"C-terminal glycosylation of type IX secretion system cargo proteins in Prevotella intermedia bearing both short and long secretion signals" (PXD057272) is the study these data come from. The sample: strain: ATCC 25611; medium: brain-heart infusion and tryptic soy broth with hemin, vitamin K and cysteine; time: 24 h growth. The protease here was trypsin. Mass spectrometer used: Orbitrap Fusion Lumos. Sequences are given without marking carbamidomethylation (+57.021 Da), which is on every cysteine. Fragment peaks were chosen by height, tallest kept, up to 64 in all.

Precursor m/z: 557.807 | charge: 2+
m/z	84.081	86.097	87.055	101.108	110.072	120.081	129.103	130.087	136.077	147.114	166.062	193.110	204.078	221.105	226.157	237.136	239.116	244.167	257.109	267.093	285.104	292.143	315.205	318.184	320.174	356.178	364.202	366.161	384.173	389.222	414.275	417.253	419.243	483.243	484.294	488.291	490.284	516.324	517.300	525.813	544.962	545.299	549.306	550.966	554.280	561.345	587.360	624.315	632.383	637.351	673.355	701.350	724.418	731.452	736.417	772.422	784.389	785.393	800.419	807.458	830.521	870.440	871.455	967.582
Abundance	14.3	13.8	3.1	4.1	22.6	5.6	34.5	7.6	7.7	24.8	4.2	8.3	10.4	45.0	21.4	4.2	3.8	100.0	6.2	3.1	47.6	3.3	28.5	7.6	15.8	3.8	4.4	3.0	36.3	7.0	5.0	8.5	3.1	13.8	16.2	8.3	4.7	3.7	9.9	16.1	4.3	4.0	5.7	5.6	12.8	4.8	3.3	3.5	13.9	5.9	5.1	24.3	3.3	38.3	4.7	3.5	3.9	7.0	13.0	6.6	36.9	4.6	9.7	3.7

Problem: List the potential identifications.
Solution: M[Oxidation]HVVAFVAPK (prob. 99%)

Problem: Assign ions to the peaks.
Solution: 84.081 [Imm-K-NH3]; 101.108 [Imm-K]; 110.072 [Imm-H]; 120.081 [Imm-F]; 129.103 [y1-H2O]; 130.087 [y1-NH3]; 147.114 [y1]; 221.105 [b2-CH4SO]; 226.157 [y2-H2O]; 237.136 [internal-HV]; 244.167 [y2]; 257.109 [a2]; 267.093 [b2-H2O]; 285.104 [b2]; 315.205 [y3]; 318.184 [internal-VAF]; 320.174 [b3-CH4SO]; 356.178 [a3]; 366.161 [b3-H2O]; 384.173 [b3]; 389.222 [internal-AFVA]; 414.275 [y4]; 417.253 [internal-VVAF]; 419.243 [b4-CH4SO]; 483.243 [b4]; 484.294 [y9 2+]; 490.284 [b5-CH4SO]; 525.813 [prec-CH4SO 2+]; 554.280 [b5]; 561.345 [y5]; 632.383 [y6]; 637.351 [b6-CH4SO]; 673.355 [a6]; 701.350 [b6]; 731.452 [y7]; 736.417 [b7-CH4SO]; 772.422 [a7]; 800.419 [b7]; 807.458 [b8-CH4SO]; 830.521 [y8]; 871.455 [b8]; 967.582 [y9]

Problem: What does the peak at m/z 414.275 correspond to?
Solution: m/z 414.275 is labelled y4, which refers to the last 4 residues (VAPK), charge 1+.

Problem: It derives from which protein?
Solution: CARDB domain-containing protein (PIOMA14_I_1237, A0A0S3UJS1), residues 559 to 568 (shared; other genes: 12).

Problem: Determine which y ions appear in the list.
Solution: y1, y2, y3, y4, y5, y6, y7, y8 and y9.